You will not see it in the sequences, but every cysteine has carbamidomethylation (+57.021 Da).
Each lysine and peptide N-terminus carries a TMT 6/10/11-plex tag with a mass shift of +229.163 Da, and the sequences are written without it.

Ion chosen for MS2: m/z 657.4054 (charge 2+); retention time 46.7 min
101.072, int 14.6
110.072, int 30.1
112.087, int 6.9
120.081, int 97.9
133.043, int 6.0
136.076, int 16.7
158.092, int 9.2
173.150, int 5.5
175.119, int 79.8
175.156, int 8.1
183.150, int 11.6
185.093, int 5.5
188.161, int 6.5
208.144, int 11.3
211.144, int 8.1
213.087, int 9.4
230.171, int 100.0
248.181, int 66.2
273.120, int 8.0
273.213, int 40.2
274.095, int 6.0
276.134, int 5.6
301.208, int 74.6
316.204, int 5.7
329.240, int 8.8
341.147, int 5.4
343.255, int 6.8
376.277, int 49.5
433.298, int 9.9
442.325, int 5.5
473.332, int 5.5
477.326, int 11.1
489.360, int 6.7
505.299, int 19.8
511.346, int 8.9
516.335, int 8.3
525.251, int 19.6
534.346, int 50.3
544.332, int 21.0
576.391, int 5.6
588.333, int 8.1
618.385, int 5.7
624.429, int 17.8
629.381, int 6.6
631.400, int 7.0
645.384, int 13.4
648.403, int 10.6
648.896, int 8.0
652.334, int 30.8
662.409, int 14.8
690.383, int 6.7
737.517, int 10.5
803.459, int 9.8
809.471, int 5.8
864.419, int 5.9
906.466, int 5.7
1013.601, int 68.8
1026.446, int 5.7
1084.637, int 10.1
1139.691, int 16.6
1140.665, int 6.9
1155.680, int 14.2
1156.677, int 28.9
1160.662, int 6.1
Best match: APILLSSLDR (confident)
Mods: only the fixed ones
Formula: C56[13C]4H105N14[15N]O17
Monoisotopic mass: 1312.7917 Da
Precursor mass error: +3.4 ppm
Bonds covered: 5 of 9
From protein: Prostaglandin F2 receptor negative regulator (Ptgfrn, Q62786)
Location: 742-751
Fragment ions:
112.087: imm R-NH3
158.092: y1-NH3
175.119: y1
230.171: whole tag
273.120: y2-NH3
273.213: a1
301.208: b1
511.346: b3
624.429: b4
648.403: prec-H2O 2+
648.896: prec-NH3 2+
690.383: y6
737.517: b5
803.459: y7
1013.601: y9
1139.691: b9

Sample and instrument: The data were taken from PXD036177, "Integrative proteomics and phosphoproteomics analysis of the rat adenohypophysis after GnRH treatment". Material from Rattus norvegicus was analysed. Conditions of this sample: material: adenohypophysis; multiplexed conditions: negative control and GnRH (gonadorelin) treated. Proteolysis: trypsin. MS2 spectra: HCD, acquired on Q Exactive HF.